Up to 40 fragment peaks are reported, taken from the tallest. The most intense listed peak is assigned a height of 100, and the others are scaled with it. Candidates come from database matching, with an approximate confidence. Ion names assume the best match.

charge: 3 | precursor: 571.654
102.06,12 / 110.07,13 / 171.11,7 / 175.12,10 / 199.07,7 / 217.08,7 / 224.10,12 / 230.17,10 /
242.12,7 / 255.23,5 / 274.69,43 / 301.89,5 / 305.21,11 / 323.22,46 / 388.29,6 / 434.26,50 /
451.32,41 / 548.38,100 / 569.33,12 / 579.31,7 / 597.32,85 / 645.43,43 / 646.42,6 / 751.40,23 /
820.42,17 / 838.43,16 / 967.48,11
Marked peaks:
ion	m/z
y1 +K(tmtpro)	451.32
y2 +P	548.38
y2²⁺	274.69
y3 +P	645.43
y3²⁺	323.22
b1 +(tmtpro)-E	434.26
b2 +Y	597.32
b4 +PG	751.40
b5 +S	838.43
b6 +E	967.48
b2-H2O	579.31
b5-H2O	820.42
a2	569.33
internal SE-H2O	199.07
internal SE	217.08
internal PGS-H2O	224.10
internal PGS	242.12
immonium E	102.06
tag ion	305.21
Matches:
  (tmtpro)-EYPGSETPPK(tmtpro)	0.99
PTMs: a TMTpro tag on the N-terminus and a TMTpro tag on K10
Chemical formula: C65[13C]14H123N13[15N]4O24
Monoisotopic mass: 1711.9278 Da
Observed mass: 1711.940 Da
Order taken from the database: P3-G4

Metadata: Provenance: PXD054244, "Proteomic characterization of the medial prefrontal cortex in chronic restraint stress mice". Taxon: Mus musculus. The sample: material: medial prefrontal cortex. Protease for the digest: trypsin. Instrument used: Orbitrap Fusion Lumos.